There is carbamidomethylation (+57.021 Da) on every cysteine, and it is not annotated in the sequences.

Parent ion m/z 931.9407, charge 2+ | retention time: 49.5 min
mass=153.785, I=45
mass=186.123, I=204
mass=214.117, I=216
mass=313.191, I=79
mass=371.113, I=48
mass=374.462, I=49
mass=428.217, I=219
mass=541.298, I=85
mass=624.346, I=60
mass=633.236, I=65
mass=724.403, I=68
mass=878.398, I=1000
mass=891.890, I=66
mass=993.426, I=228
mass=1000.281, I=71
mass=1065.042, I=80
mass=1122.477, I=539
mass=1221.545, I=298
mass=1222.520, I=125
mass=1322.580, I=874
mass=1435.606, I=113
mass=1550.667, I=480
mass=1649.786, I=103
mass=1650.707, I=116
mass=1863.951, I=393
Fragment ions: 878.40 [y7] | 993.43 [y8] | 1122.48 [y9] | 1221.55 [y10] | 1322.58 [y11] | 1550.67 [y13] | 1649.79 [y14] | 214.12 [b2] | 313.19 [b3] | 428.22 [b4] | 541.30 [b5] | 624.35 [b6-18] | 186.12 [a2]
Putative peptide: NVVDITVEDPSEDFQR (99%)
Mods: none
Molecular formula: C79H123N21O31
Share of listed intensity explained: 78%
Cleavages seen: 8 of 15
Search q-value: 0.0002
Observed mass: 1861.867 Da
Stretches of unproven order: N1-V2, P10-R16

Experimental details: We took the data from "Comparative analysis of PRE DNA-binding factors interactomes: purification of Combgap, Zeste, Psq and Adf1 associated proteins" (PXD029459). Sampled organism(s): Drosophila melanogaster. Conditions of this sample: strain: S2 cells; material: nuclear extract; extract: immunoprecipitation eluate. Digestion protease: trypsin. The spectra were recorded on Orbitrap Fusion Lumos.